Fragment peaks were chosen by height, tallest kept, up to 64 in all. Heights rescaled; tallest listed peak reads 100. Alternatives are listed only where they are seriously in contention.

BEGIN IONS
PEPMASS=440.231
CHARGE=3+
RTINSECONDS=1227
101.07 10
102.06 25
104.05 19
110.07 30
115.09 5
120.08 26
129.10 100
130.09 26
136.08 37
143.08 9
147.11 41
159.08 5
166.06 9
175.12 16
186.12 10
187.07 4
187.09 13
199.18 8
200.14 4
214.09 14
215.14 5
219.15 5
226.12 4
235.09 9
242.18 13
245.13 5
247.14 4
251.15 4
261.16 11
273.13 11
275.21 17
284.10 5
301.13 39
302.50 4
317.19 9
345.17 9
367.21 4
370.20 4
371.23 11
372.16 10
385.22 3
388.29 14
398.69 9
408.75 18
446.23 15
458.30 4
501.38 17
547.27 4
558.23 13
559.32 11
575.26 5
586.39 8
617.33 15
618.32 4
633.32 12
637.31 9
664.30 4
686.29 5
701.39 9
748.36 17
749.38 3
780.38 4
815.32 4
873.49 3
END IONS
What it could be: {"HLHTEAALEAAR": "high, 90%"}
Intensity explained: 17%
Bond coverage: 8 of 11
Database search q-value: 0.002
Protein match: Alpha-2-macroglobulin receptor-associated protein (100119341, A0A7M7M730)
Organism: Nasonia vitripennis
Order not fixed by the main ion series: H1-L2, H3-T4
Explained peaks:
y1: 175.12
y3: 317.19
y4: 446.23
y5: 559.32
y7: 701.39
b2: 251.15
b4++: 245.13
b6++: 345.17
b3-H2O: 370.20
imm(E): 102.06
imm(H): 110.07

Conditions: The material is from Nasonia vitripennis. The protease here was trypsin. Spectrometer: Q Exactive HF.